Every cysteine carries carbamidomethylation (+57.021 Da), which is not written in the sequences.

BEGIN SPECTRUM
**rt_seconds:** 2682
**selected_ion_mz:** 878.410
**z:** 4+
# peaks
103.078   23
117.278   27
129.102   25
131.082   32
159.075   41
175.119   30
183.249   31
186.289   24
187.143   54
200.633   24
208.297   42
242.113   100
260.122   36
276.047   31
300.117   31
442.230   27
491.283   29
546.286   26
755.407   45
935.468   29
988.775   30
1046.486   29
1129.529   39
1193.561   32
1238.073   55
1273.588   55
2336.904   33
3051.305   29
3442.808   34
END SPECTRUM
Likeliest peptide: SATLSSTESTASEMQEEMKGSVEEPKPEEPKR with an M+1 precursor (confidence 45%); alternatively SATLSSTESTASEMQ(+0.98)EEMKGSVEEPKPEEPKR (confidence 30%)
Precursor neutral mass: 3509.611 Da (M+1 peak)
Ion assignments, assuming the first: 131.082 [a2], 159.075 [b2], 175.119 [y1], 200.633 [y3^2+], 242.113 [b3-H2O], 260.122 [b3], 442.230 [b5-H2O], 546.286 [y9-H2O^2+], 755.407 [y6], 935.468 [y16^2+], 1046.486 [y28^3+], 1129.529 [y19^2+]

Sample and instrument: Species of origin: Homo sapiens. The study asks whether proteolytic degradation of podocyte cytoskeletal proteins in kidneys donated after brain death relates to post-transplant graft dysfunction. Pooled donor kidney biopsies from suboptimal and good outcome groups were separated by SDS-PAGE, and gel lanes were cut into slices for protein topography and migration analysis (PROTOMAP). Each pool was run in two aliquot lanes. Experimental condition: run type: fraction series; material: kidney cortex biopsy, pooled; fraction: gel slice 03. The proteins underwent trypsin digestion. Which instrument? Q Exactive HF.